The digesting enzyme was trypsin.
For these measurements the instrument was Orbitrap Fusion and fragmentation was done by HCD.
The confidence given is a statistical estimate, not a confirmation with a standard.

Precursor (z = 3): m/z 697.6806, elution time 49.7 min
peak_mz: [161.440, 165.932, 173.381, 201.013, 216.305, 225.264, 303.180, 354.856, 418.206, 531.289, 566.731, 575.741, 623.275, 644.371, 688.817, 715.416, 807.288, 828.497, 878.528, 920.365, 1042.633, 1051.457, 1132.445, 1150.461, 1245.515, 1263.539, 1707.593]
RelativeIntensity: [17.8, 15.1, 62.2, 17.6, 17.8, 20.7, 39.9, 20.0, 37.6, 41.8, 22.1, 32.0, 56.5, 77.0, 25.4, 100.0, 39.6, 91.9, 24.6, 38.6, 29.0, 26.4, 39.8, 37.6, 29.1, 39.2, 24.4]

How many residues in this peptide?
19 residues in total.

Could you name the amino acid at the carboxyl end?
Arginine, i.e. R.

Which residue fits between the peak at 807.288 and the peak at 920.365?
The match is leucine or isoleucine (L/I): gap 113.077, residue mass 113.084.

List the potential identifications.
M[Oxidation]DTEGGAELETLIALLDQR
P(correct): 99%

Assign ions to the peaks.
* 303.180 = y2
* 418.206 = y3
* 531.289 = y4
* 644.371 = y5
* 715.416 = y6
* 807.288 = b8
* 828.497 = y7
* 920.365 = b9
* 1042.633 = y9
* 1132.445 = b11-H2O
* 1150.461 = b11
* 1245.515 = b12-H2O
* 1263.539 = b12

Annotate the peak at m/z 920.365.
m/z 920.365 is due to b9, that is, the first 9 residues (MDTEGGAEL), charge 1+.

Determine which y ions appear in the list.
y2, y3, y4, y5, y6, y7 and y9.

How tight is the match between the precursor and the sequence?
Calc. m/z 697.6807, error -0.1 ppm.